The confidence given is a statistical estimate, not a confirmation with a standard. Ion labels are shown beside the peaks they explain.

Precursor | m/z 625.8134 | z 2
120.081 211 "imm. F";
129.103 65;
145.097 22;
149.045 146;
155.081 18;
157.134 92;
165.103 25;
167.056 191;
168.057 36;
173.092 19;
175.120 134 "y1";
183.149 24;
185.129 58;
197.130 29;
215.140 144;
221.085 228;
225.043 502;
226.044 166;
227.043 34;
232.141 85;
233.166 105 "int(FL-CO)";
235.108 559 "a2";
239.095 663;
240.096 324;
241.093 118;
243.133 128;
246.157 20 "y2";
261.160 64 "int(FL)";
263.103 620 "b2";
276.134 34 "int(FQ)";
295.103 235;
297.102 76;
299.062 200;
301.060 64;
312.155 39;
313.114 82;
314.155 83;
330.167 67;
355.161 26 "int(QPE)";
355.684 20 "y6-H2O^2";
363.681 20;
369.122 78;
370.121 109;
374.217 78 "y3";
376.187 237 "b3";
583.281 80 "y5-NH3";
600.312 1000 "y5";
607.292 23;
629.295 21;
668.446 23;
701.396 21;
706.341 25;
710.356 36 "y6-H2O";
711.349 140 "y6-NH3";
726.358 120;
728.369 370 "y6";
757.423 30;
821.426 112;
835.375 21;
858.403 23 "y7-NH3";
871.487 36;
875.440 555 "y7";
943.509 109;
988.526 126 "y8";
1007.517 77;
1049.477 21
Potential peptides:
1. DFLFQPEQAR (confidence 0.99)
Modified residues: none; Explained intensity: 48%; Backbone bonds with an ion: 7 of 9; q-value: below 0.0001; Precursor neutral mass: 1249.612 Da

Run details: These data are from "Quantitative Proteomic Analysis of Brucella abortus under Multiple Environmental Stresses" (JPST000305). Sample organism: Brucella abortus. Sample details: strain: 104-M; material: cells. Proteins were subjected to digestion with trypsin. Which instrument? Q Exactive.